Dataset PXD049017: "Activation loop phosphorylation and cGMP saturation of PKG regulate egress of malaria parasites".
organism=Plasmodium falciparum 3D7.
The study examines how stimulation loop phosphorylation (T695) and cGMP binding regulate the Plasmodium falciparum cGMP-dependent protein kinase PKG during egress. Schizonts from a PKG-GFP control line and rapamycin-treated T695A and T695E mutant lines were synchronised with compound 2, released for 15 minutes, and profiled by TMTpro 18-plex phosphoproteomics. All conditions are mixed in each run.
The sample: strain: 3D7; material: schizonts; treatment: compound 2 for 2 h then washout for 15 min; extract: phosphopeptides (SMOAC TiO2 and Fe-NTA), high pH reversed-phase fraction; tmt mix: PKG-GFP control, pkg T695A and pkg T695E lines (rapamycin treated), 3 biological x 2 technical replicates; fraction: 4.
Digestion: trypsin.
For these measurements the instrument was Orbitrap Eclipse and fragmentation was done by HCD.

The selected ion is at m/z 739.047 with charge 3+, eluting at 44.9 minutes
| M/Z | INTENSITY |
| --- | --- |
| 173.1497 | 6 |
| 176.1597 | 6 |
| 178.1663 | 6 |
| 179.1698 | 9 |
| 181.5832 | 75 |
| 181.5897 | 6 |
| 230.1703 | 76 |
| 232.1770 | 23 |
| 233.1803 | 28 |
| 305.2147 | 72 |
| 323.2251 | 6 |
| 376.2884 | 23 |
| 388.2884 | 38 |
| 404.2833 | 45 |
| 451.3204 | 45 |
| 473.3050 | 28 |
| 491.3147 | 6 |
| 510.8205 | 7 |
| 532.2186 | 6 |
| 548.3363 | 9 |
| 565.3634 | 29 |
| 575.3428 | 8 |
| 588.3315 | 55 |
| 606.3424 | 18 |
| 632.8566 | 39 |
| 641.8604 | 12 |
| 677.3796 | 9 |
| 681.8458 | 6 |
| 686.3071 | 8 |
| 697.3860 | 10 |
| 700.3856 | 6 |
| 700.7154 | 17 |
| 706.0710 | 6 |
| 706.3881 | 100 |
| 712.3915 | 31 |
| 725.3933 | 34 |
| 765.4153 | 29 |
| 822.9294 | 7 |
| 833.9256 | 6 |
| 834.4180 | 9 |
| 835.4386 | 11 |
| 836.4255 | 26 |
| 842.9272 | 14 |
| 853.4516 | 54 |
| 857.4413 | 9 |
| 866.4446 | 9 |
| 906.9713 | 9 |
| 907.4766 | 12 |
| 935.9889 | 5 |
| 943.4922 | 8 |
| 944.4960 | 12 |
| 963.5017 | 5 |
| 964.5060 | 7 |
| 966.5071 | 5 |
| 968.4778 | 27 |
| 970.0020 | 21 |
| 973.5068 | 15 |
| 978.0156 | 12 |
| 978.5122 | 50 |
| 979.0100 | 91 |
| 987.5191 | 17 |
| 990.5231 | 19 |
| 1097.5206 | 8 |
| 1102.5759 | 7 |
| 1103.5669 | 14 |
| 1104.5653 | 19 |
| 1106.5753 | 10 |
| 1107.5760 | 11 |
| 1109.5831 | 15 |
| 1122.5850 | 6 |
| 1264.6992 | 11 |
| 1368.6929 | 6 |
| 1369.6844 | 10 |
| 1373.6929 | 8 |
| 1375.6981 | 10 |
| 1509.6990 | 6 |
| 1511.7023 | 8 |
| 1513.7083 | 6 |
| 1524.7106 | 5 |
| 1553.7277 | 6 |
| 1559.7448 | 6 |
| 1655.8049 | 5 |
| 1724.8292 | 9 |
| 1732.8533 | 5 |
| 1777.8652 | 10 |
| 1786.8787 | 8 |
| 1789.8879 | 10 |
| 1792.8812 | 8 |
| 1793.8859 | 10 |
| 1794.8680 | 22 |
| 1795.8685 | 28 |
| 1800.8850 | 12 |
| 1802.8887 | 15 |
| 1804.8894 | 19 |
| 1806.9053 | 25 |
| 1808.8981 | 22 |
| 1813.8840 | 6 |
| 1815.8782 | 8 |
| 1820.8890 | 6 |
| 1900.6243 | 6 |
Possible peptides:
#1 (tmtpro)-VS(ph)DK(tmtpro)EDQC(cam)NK(tmtpro) [0.99]
PTMs: a TMTpro tag on the N-terminus, phosphorylation on S2, a TMTpro tag on K4, carbamidomethylation on C8 and a TMTpro tag on K10; Species: Plasmodium falciparum; Precursor neutral mass: 2214.119 Da
Assigned peaks:
706.3881 prec-H3PO4+++
305.2147 tag ion
588.3315 b3-H3PO4+
853.4516 y4+
451.3204 y1+
404.2833 b1+
632.8566 b6-H3PO4++
725.3933 y3+
765.4153 y7++
565.3634 y2+
473.3050 b2-H3PO4+
968.4778 y5+
836.4255 y4-NH3+
376.2884 a1+
1264.6992 b6-H3PO4+
835.4386 y4-H2O+
857.4413 y9-H3PO4++
548.3363 y2-NH3+
677.3796 DK(tmtpro)E internal
1097.5206 y6+
575.3428 b5-H3PO4++
686.3071 b3+
510.8205 b4-H3PO4++
822.9294 y8++
833.9256 b9-H3PO4++
681.8458 b6++